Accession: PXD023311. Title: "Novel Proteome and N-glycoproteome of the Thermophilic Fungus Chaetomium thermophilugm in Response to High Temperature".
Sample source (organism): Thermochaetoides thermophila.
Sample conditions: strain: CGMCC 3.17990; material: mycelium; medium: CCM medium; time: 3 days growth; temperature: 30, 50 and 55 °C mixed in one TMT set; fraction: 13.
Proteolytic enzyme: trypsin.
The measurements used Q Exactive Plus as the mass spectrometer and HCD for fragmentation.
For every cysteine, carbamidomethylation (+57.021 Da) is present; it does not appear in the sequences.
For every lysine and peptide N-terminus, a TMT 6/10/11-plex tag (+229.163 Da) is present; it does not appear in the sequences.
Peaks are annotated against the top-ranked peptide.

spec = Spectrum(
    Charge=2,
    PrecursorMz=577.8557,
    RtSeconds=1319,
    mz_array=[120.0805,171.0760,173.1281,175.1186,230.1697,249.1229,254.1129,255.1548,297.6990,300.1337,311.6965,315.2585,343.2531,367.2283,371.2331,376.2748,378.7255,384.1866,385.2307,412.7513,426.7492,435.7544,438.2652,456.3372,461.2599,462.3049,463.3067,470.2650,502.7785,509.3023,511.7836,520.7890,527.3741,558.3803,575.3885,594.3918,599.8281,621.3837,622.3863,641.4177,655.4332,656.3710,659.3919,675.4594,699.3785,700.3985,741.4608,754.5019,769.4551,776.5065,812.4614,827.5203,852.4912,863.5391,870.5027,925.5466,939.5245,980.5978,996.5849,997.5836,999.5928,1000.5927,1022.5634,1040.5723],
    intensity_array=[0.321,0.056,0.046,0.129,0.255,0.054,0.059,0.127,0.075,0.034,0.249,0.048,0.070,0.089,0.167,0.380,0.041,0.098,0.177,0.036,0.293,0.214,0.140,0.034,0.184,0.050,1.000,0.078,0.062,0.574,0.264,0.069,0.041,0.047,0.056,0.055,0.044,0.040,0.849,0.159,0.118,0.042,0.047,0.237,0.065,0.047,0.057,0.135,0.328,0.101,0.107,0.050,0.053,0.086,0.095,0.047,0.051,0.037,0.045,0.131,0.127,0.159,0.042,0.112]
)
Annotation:
y1: 175.12
whole tag: 230.17
a1: 315.26
b1: 343.25
y3-NH3: 384.19
b2: 456.34
b4: 641.42
y6: 699.38
b5: 754.50
y7: 812.46
b7: 980.60
Call: LLGQLPER, very likely
Monoisotopic mass: 1153.7022 Da | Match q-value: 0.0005 | Source protein: t-SNARE coiled-coil homology domain-containing protein (CTHT_0060980, G0SF67) | Protein positions: 297-304 | Taxon: Chaetomium thermophilum | Precursor neutral mass: 1153.697 Da | Order not fixed by the main ion series: G3-Q4, P6-E7
Probably mixed in: HAALFTSTVLSK, 3+, precursor 578.35. Ions: y1 376.27, b2 438.27, y2 463.31, b3 509.30, b4 622.39, y4 675.46, b5 769.46, y5 776.51, y6 863.54, b6 870.50